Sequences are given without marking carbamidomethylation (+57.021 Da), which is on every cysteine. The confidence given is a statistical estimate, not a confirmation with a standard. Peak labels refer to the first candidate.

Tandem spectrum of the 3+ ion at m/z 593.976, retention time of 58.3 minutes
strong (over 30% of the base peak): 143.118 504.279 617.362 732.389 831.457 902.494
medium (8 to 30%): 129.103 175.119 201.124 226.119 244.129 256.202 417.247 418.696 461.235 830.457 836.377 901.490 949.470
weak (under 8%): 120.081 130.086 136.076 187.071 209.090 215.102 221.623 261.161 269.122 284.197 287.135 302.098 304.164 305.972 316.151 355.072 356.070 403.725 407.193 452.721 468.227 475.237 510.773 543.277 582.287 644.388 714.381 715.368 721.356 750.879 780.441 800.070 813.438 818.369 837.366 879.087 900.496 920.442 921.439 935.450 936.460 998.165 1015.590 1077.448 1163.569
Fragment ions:
m/z 136.076: Imm-Y
m/z 175.119: y1
m/z 187.071: internal DA
m/z 201.124: internal LS
m/z 215.102: internal VD
m/z 226.119: b2-H2O
m/z 244.129: b2
m/z 287.135: y2-NH3
m/z 302.098: internal DAD
m/z 304.164: y2
m/z 316.151: internal DLS
m/z 407.193: b3
m/z 417.247: y3
m/z 418.696: b7^2
m/z 475.237: b8^2
m/z 504.279: y4
m/z 582.287: b10^2
m/z 617.362: y5
m/z 714.381: y6-H2O
m/z 715.368: y6-NH3
m/z 721.356: b6
m/z 732.389: y6
m/z 813.438: y7-H2O
m/z 818.369: b7-H2O
m/z 831.457: y7
m/z 836.377: b7
m/z 949.470: b8
m/z 1163.569: b10
Peptide call: DKYKDADIVDLSLER
Estimated confidence: 99%
Modified residues: none | Chemical formula: C77H126N20O28 | Matched intensity: 61% | Backbone bonds with an ion: 11 of 14 | Taxon: Clostridioides difficile | Measured neutral mass: 1778.906 Da | Order not fixed by the main ion series: D1-K2, K4-A6

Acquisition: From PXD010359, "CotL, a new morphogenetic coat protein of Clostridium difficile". Sample source (organism): Clostridioides difficile 630. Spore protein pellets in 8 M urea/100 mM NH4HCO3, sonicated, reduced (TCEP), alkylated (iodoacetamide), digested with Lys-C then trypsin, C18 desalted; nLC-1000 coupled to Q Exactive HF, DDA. Sample details: strain: 630; material: spores; extract: total spore proteins, urea 8 M. Proteins were digested with trypsin. The mass spectrometer used was Q Exactive HF, with HCD as the fragmentation method.